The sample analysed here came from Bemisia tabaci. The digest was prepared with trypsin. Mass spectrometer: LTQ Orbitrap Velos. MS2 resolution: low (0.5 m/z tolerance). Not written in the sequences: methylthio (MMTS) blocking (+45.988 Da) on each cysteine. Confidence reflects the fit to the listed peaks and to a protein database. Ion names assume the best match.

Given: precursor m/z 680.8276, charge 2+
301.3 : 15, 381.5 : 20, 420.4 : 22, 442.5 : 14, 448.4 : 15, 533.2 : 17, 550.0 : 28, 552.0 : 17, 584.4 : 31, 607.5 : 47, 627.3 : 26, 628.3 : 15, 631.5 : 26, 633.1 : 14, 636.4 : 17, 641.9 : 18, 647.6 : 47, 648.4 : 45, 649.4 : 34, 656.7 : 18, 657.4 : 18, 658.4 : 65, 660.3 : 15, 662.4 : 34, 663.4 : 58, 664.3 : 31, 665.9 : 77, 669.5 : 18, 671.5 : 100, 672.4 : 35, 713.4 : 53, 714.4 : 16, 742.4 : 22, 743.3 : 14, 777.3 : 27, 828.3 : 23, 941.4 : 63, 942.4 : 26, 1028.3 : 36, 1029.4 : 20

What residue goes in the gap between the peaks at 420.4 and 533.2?
For a gap of 112.8, the match is leucine or isoleucine (L/I), with residue mass 113.1.

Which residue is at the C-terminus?
It is glutamate (E).

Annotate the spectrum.
  420.4 y4
  533.2 y5
  648.4 y6
  777.3 y7
  631.5 y11(2+)
  584.4 b5
  713.4 b6
  828.3 b7
  941.4 b8
  1028.3 b9
  607.5 b11(2+)
  671.5 prec-18(2+)
  714.4 b6 isotope
  942.4 b8 isotope
  1029.4 b9 isotope

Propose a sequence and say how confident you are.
{"VKQDLEDLSGQE": 0.90}